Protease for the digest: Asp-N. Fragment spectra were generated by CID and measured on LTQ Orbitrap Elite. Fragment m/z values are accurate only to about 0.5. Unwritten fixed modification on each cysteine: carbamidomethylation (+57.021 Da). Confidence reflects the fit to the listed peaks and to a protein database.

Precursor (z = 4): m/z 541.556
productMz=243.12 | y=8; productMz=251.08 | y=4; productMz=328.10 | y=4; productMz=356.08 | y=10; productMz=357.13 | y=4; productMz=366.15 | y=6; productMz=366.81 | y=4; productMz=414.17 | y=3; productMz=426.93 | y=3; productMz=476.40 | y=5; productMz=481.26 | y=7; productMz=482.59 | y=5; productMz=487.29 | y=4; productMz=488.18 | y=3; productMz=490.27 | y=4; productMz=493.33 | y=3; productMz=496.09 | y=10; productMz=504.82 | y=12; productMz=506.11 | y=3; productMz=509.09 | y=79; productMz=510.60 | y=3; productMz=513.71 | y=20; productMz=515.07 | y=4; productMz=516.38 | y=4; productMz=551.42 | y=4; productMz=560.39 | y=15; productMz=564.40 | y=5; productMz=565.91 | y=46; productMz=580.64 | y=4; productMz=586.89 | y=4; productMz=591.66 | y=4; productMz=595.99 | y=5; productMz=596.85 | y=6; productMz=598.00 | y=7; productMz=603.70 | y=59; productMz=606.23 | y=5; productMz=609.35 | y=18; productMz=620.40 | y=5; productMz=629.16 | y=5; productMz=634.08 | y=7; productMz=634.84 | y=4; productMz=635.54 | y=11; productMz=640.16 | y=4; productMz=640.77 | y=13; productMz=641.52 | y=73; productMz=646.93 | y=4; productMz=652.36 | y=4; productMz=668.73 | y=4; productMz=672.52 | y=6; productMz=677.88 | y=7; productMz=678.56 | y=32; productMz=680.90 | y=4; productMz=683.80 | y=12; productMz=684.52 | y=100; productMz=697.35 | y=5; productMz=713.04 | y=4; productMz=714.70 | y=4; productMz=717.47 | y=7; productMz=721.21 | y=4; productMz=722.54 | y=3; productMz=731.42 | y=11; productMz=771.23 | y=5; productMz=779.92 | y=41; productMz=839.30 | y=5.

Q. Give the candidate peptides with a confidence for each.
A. (ac)-AELLHPNKVEMKPFLKNL (99%)

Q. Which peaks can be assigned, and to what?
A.
| m/z | ion |
|---|---|
| 487.29 | y4 |
| 731.42 | y6 |
| 496.09 | y8++ |
| 560.39 | y9++ |
| 779.92 | y13++ |
| 565.91 | y14+++ |
| 603.70 | y15+++ |
| 243.12 | b2 |
| 356.08 | b3 |
| 606.23 | b5 |
| 513.71 | b9-H2O++ |
| 328.10 | a3 |

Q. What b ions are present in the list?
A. b2, b3 and b5.